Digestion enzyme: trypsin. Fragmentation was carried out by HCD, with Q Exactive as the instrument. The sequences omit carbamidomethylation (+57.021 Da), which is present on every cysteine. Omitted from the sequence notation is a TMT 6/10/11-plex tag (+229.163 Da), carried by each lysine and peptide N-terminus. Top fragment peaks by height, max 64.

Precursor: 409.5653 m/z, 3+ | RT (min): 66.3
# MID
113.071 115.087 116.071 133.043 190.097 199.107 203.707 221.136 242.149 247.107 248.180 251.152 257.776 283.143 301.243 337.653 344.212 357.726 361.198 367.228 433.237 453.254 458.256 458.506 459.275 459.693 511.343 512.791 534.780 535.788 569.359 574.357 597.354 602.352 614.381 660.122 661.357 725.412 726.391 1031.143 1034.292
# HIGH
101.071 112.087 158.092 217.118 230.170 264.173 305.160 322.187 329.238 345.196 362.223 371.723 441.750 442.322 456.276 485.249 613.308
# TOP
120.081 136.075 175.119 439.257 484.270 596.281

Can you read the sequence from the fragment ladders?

The precursor is at m/z 409.5653, its charge is 3+, and its neutral mass is 1225.674 Da.

y series, C-terminal residue first, counted from water plus a proton (19.018):
y1 175.119: +156.101 = R
y2 322.187: +147.068 = F
y3 485.249: +163.062 = Y
y4 613.308: +128.059 = Q
y5 726.391: +113.083 = L/I
What remains between the final y ion and the whole peptide (MH+)? 500.29 = maybe D + R, after taking off the terminal +229.16; order not shown

b series (read from the N-terminus; start 1.007, a proton):
b1 345.196: +344.189 = D with the terminal +229.16
b3 614.381: +269.185 = maybe L/I + R; order not shown

Between the cleavages of b 345.196 and y 726.391, by the precursor mass: 156.10 = R

The peptide DRLQYFR is the match, with a theoretical mass of 1225.677 Da. These steps cannot tell L from I.

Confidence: confident
What each peak is: 175.119 -> y1+, 322.187 -> y2+, 485.249 -> y3+, 613.308 -> y4+, 726.391 -> y5+, 441.750 -> y6++, 345.196 -> b1+, 251.152 -> b2++, 614.381 -> b3+, 371.723 -> b4++, 453.254 -> b5++, 158.092 -> y1-NH3+, 305.160 -> y2-NH3+, 596.281 -> y4-NH3+, 433.237 -> y6-NH3++, 484.270 -> b2-NH3+, 242.149 -> b2-H2O++, 597.354 -> b3-NH3+, 725.412 -> b4-NH3+, 101.071 -> immonium Q, 112.087 -> immonium R-NH3, 120.081 -> immonium F, 136.075 -> immonium Y, 230.170 -> whole tag